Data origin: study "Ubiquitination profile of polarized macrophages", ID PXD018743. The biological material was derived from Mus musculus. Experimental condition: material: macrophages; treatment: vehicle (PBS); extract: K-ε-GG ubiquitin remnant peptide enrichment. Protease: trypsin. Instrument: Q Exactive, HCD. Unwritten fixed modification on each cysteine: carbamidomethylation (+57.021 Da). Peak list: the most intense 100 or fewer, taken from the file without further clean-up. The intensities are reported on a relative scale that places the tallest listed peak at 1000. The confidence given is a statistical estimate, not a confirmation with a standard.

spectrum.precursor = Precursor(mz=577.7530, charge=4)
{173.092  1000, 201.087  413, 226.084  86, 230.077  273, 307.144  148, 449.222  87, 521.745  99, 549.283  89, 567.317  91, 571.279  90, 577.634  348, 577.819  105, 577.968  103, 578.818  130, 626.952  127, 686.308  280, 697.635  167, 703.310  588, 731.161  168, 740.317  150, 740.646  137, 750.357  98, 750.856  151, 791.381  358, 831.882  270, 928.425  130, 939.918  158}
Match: AENDDTYKDDVNHNQK(gg)CK
ID confidence: confident, 99%
Bonds covered: 10 of 17 | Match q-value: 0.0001
Labelled peaks: 173.09 a2 | 201.09 b2 | 230.08 int ND | 307.14 y2 | 521.75 y7++ | 549.28 y3 | 571.28 y8++ | 626.95 y14+++ | 686.31 y10++ | 703.31 y16+++ | 750.36 y11++ | 750.86 y11++ 13C | 791.38 y5 | 831.88 y12++ | 939.92 y14++